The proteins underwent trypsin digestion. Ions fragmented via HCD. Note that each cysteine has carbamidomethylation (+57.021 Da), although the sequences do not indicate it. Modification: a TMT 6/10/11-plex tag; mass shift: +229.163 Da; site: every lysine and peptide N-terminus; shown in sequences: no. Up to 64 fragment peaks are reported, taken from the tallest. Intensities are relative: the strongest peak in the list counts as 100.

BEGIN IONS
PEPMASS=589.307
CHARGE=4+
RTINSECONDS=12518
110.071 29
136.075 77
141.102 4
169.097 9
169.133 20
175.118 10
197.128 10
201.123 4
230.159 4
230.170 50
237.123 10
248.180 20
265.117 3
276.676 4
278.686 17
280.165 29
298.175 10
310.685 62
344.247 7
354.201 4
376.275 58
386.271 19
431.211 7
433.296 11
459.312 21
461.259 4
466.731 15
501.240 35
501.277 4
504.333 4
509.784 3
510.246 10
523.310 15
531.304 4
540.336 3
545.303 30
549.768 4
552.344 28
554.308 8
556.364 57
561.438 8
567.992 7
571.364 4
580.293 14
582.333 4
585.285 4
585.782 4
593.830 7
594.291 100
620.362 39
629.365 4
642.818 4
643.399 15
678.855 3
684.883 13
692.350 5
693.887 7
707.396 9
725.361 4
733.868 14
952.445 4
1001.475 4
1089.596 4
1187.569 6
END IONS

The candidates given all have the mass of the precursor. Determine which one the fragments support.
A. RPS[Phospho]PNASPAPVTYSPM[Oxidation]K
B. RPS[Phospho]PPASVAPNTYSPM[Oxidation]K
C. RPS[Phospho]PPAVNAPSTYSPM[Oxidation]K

Choice A, RPS[Phospho]PNASPAPVTYSPM[Oxidation]K.

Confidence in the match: 0.99
Peak assignments:
* 136.08 = imm(Y)
* 141.10 = internal-PA-CO
* 169.10 = internal-PA
* 169.13 = internal-PV-CO
* 197.13 = internal-PV
* 201.12 = internal-VT
* 230.17 = tag ion
* 237.12 = internal-TY-CO
* 265.12 = internal-TY
* 276.68 = b3-H3PO4 2+
* 278.69 = y3-CH4SO 2+
* 280.17 = internal-PVT-H2O
* 298.18 = internal-PVT
* 310.69 = y3 2+
* 354.20 = y4 2+
* 376.28 = y1
* 386.27 = b1
* 431.21 = b5 2+
* 459.31 = y2-CH4SO
* 461.26 = b7-H3PO4 2+
* 466.73 = b6 2+
* 501.24 = b7-H2O 2+
* 509.78 = b8-H3PO4 2+
* 510.25 = b7 2+
* 523.31 = y2
* 545.30 = b9-H3PO4 2+
* 549.77 = b8-H2O 2+
* 552.34 = b3-H3PO4
* 556.36 = y3-CH4SO
* 585.29 = b9-H2O 2+
* 585.78 = b9-NH3 2+
* 593.83 = b10-H3PO4 2+
* 594.29 = b9 2+
* 620.36 = y3
* 642.82 = b10 2+
* 643.40 = y4-CH4SO
* 692.35 = b11 2+
* 693.89 = b12-H3PO4 2+
* 707.40 = y4
* 733.87 = b12-H2O 2+
* 1001.48 = b7-H2O
* 1089.60 = b9-H3PO4
* 1187.57 = b9